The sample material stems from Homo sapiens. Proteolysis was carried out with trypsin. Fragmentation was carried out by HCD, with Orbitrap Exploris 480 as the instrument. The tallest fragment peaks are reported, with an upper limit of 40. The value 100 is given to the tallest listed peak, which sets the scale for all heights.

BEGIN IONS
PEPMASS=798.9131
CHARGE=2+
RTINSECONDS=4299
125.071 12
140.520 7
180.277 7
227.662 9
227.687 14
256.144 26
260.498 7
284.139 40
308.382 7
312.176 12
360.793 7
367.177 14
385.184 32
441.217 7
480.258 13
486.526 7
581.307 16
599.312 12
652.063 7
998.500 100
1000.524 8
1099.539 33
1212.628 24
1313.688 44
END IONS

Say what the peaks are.
998.500 y8, 1313.688 y11, 284.139 b2, 1099.539 y9, 385.184 b3, 256.144 a2, 1212.628 y10, 581.307 b5-H2O, 367.177 b3-H2O, 480.258 b4-H2O, 312.176 y2, 599.312 b5, 441.217 y3

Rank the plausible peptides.
PWTLTPEFLAEHR
Probability: 0.99